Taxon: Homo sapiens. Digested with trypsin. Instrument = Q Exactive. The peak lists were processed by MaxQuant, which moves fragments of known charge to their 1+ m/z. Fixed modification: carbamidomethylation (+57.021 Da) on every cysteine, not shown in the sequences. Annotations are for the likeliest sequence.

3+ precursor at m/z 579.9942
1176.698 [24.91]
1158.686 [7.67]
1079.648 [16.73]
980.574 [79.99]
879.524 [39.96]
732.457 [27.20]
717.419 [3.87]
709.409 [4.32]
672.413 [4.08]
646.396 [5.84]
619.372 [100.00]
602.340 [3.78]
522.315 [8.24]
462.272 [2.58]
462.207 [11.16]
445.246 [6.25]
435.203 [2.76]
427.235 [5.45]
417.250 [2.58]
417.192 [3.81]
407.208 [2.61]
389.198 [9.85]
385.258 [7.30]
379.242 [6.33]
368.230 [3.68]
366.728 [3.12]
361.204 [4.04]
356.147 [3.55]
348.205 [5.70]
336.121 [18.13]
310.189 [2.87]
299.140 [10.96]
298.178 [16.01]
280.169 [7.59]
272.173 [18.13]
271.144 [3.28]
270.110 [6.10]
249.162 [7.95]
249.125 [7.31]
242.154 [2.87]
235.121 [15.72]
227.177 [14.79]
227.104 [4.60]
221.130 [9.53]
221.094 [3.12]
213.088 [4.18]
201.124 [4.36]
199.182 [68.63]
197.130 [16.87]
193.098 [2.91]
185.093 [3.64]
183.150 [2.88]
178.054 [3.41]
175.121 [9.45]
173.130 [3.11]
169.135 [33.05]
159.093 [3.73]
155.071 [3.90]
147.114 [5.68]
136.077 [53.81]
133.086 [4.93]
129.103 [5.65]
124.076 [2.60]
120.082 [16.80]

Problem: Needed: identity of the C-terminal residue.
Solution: It is arginine (R).

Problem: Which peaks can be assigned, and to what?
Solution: imm(F) at 120.082, imm(Y) at 136.077, PV-CO internal at 169.135, VT-CO internal at 173.130, y1 at 175.121, DP-CO internal at 185.093, YG-CO internal at 193.098, PV internal at 197.130, a2 at 199.182, VT internal at 201.124, DP internal at 213.088, YG internal at 221.094, TF-CO internal at 221.130, b2 at 227.177, PH internal at 235.121, TF internal at 249.125, GDP internal at 270.110, y2 at 272.173, PVT-H2O internal at 280.169, PVT internal at 298.178, y5^2 at 310.189, YGD internal at 336.121, LPH internal at 348.205, y6^2 at 366.728, y3-NH3 at 368.230, y3 at 385.258, PVTF internal at 445.246, y4 at 522.315, y5-NH3 at 602.340, y5 at 619.372, y6 at 732.457, y7 at 879.524, y8 at 980.574, y9 at 1079.648, y10-H2O at 1158.686, y10 at 1176.698

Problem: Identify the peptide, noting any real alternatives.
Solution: {"IIYGDPVTFLPHLPR": "99%"}